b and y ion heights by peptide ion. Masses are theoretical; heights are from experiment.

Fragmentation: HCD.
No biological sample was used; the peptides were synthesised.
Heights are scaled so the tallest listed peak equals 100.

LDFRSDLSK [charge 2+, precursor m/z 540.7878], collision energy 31
147.113(24) "y_1"
229.118(6) "b_2"
234.145(20) "y_2"
347.229(17) "y_3"
426.732(100) "y_7(2+)"
484.246(4) "y_8(2+)"
532.288(11) "b_4"
549.288(1) "y_5"
619.320(7) "b_5"
705.389(1) "y_6"
734.347(36) "b_6"
847.431(19) "b_7"
852.457(5) "y_7"
934.463(17) "b_8"
967.484(7) "y_8"

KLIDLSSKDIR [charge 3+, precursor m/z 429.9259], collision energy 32
175.119(11) "y_1"
242.186(3) "b_2"
266.166(3) "y_4(2+)"
288.203(100) "y_2"
309.682(6) "y_5(2+)"
353.198(11) "y_6(2+)"
355.270(3) "b_3"
403.230(20) "y_3"
409.740(16) "y_7(2+)"
467.254(16) "y_8(2+)"
470.297(10) "b_4"
523.796(16) "y_9(2+)"
580.338(8) "y_10(2+)"
583.381(3) "b_5"
618.357(24) "y_5"
705.389(37) "y_6"
818.473(14) "y_7"
933.500(36) "y_8"
1046.584(2) "y_9"

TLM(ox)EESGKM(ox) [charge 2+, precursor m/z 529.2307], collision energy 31
166.053(34) "y_1"
215.139(48) "b_2"
294.148(12) "y_2"
351.170(23) "y_3"
362.174(10) "b_3"
422.165(39) "y_7(2+)"
438.202(47) "y_4"
446.708(10) "b_8(2+)"
478.707(13) "y_8(2+)"
491.217(5) "b_4"
567.244(34) "y_5"
696.287(56) "y_6"
843.322(100) "y_7"

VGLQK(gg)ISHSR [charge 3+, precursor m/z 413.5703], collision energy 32
157.097(10) "b_2"
175.119(11) "y_1"
200.109(3) "y_3(2+)"
243.625(4) "y_4(2+)"
262.151(23) "y_2"
270.181(2) "b_3"
300.167(2) "y_5(2+)"
398.240(2) "b_4"
399.210(27) "y_3"
421.236(18) "y_6(2+)"
485.265(13) "y_7(2+)"
486.242(100) "y_4"
532.796(2) "b_9(2+)"
541.807(24) "y_8(2+)"
570.318(36) "y_9(2+)"
599.326(64) "y_5"
640.378(2) "b_5"
841.464(31) "y_6"
969.522(10) "y_7"

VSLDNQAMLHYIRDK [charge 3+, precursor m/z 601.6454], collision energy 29
147.113(13) "y_1"
187.108(21) "b_2"
415.219(2) "b_4"
416.227(2) "y_6(2+)"
418.241(2) "y_3"
531.325(6) "y_4"
538.289(2) "y_8(2+)"
573.808(12) "y_9(2+)"
637.837(5) "y_10(2+)"
694.388(12) "y_5"
694.859(36) "y_11(2+)"
752.372(67) "y_12(2+)"
808.914(61) "y_13(2+)"
831.447(15) "y_6"
852.430(100) "y_14(2+)"
944.531(8) "y_7"
1075.572(7) "y_8"
1146.609(7) "y_9"

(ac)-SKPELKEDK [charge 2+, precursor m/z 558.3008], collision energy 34
147.113(23) "y_1"
258.145(5) "b_2"
262.140(15) "y_2"
355.198(4) "b_3"
391.182(10) "y_3"
429.732(20) "y_7(2+)"
493.779(11) "y_8(2+)"
519.277(15) "y_4"
597.324(16) "b_5"
632.361(15) "y_5"
761.404(8) "y_6"
858.457(100) "y_7"
969.489(7) "b_8"

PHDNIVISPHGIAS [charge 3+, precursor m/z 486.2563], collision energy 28
106.050(18) "y_1"
177.087(9) "y_2"
232.598(2) "b_4(2+)"
235.119(12) "b_2"
289.140(4) "b_5(2+)"
334.672(1) "y_7(2+)"
338.674(7) "b_6(2+)"
350.146(6) "b_3"
391.214(7) "y_8(2+)"
395.216(1) "b_7(2+)"
438.732(1) "b_8(2+)"
464.189(31) "b_4"
484.251(13) "y_5"
555.788(3) "b_10(2+)"
577.273(100) "b_5"
581.304(24) "y_6"
584.299(15) "b_11(2+)"
640.841(10) "b_12(2+)"
668.336(20) "y_7"
676.341(37) "b_6"
680.354(2) "y_13(2+)"
781.420(44) "y_8"
789.425(3) "b_7"
876.457(1) "b_8"
880.489(5) "y_9"

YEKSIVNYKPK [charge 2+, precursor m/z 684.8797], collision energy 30
147.113(8) "y_1"
244.166(100) "y_2"
293.113(24) "b_2"
372.261(10) "y_3"
421.208(9) "b_3"
508.240(16) "b_4"
535.324(7) "y_4"
538.827(79) "y_9(2+)"
603.348(19) "y_10(2+)"
611.827(3) "b_10(2+)"
621.324(12) "b_5"
649.367(15) "y_5"
720.393(12) "b_6"
748.435(37) "y_6"
834.436(8) "b_7"
861.519(21) "y_7"
948.551(70) "y_8"
997.499(16) "b_8"
1076.646(26) "y_9"
1125.594(17) "b_9"

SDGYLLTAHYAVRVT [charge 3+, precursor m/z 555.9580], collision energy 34
110.071(28) "H immonium"
120.066(8) "y_1"
203.066(81) "b_2"
260.088(47) "b_3"
375.235(14) "y_3"
423.151(5) "b_4"
423.235(93) "y_7(2+)"
458.754(30) "y_8(2+)"
474.303(16) "y_4"
509.277(55) "y_9(2+)"
536.235(2) "b_5"
545.341(56) "y_5"
565.819(81) "y_10(2+)"
622.362(67) "y_11(2+)"
703.893(10) "y_12(2+)"
708.404(100) "y_6"
732.404(39) "y_13(2+)"
789.917(7) "y_14(2+)"
845.463(60) "y_7"
916.500(44) "y_8"
1017.548(61) "y_9"
1130.632(22) "y_10"
1243.716(3) "y_11"

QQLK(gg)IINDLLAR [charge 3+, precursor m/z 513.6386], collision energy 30
175.119(7) "y_1"
246.156(13) "y_2"
257.124(6) "b_2"
306.677(1) "b_4(2+)"
351.201(2) "y_6(2+)"
359.240(40) "y_3"
363.219(3) "b_5(2+)"
370.208(5) "b_3"
407.743(3) "y_7(2+)"
464.285(2) "y_8(2+)"
472.324(34) "y_4"
585.354(6) "y_9(2+)"
587.351(40) "y_5"
612.346(3) "b_4"
641.896(5) "y_10(2+)"
701.394(100) "y_6"
725.430(6) "b_5"
814.478(24) "y_7"
927.562(8) "y_8"

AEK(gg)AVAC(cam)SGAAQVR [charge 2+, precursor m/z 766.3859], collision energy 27
175.119(5) "y_1"
201.087(2) "b_2"
274.187(4) "y_2"
402.246(5) "y_3"
443.225(32) "b_3"
473.283(7) "y_4"
514.262(24) "b_4"
544.320(3) "y_5"
601.342(12) "y_6"
613.330(34) "b_5"
666.346(41) "y_12(2+)"
684.367(15) "b_6"
688.374(20) "y_7"
730.867(4) "y_13(2+)"
844.398(8) "b_7"
848.404(43) "y_8"
919.441(100) "y_9"
931.430(4) "b_8"
1018.510(58) "y_10"
1059.489(4) "b_10"
1089.547(54) "y_11"
1130.526(4) "b_11"
1258.584(2) "b_12"
1331.685(2) "y_12"
1357.653(4) "b_13"

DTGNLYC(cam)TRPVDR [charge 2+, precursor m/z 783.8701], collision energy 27
175.119(28) "y_1"
290.146(1) "y_2"
388.146(3) "b_4"
486.267(10) "y_4"
501.230(3) "b_5"
533.759(2) "y_8(2+)"
590.301(2) "y_9(2+)"
647.322(1) "y_10(2+)"
675.833(2) "y_11(2+)"
726.357(100) "y_12(2+)"
1081.473(5) "b_9"
1277.594(2) "b_11"
1392.621(19) "b_12"

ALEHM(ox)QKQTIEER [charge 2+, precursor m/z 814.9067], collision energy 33
175.119(46) "y_1"
185.128(16) "b_2"
304.162(79) "y_2"
433.204(35) "y_3"
451.230(46) "b_4"
546.288(9) "y_4"
589.795(14) "y_9(2+)"
598.265(25) "b_5"
647.336(34) "y_5"
658.325(100) "y_10(2+)"
722.846(39) "y_11(2+)"
726.324(12) "b_6"
775.394(59) "y_6"
779.388(13) "y_12(2+)"
903.489(38) "y_7"
1031.548(73) "y_8"
1178.583(32) "y_9"
1315.642(8) "y_10"
1325.652(10) "b_11"